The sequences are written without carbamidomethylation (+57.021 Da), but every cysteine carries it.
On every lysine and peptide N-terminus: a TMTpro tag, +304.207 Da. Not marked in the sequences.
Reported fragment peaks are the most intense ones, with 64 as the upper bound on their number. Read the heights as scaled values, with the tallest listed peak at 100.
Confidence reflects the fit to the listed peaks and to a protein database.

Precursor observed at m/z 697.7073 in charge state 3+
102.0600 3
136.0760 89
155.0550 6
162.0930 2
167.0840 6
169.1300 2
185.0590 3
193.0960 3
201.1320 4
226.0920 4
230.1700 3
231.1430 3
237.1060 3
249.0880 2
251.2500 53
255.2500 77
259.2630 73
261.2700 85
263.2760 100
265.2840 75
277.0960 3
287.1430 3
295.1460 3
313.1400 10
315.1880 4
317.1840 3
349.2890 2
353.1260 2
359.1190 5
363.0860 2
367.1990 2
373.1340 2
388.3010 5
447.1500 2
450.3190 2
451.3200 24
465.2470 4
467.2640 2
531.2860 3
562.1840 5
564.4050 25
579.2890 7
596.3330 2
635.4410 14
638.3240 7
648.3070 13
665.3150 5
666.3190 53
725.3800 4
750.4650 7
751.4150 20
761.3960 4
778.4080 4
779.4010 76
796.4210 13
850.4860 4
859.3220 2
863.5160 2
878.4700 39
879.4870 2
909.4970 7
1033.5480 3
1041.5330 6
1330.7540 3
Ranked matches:
1) CGGSLVYGNEDALK (high, 99%)
Modified residues: only the fixed ones | Calculated mass: 2090.0963 Da | Precursor error: +1.8 ppm | Matched intensity: 37% | Protein's organism: Cricetulus griseus | Precursor neutral mass: 2090.100 Da | Order not shown by the fragments: G8-E10
Ions assigned:
immonium Y 136.0760
internal NED 359.1190
y1+ 451.3200
b1+ 465.2470
y2+ 564.4050
b3+ 579.2890
y3+ 635.4410
a4+ 638.3240
b4-H2O+ 648.3070
b4+ 666.3190
y4+ 750.4650
b5-H2O+ 761.3960
b5+ 779.4010
b6+ 878.4700
y7-NH3+ 1033.5480
b7+ 1041.5330

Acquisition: organism=Cricetulus griseus. The study examines how S-sulfocysteine, a cysteine derivative used in feeds, is taken up and metabolized by antibody-producing CHO-K1 GS cells during a fed-batch process. Cells fed cysteine or S-sulfocysteine were sampled over culture days for metabolomics and TMT-based proteomics. These runs are high-pH fractions of one TMT-multiplexed day-10 proteome sample. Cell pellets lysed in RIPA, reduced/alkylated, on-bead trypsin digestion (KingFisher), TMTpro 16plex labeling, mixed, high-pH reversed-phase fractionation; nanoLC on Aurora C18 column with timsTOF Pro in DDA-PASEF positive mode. Experimental condition: run type: fraction series; strain: CHO-K1 GS; material: cells; extract: tryptic peptides, high pH reversed-phase fraction; fraction: fraction 2. Proteins were digested with trypsin. Which instrument? timsTOF Pro.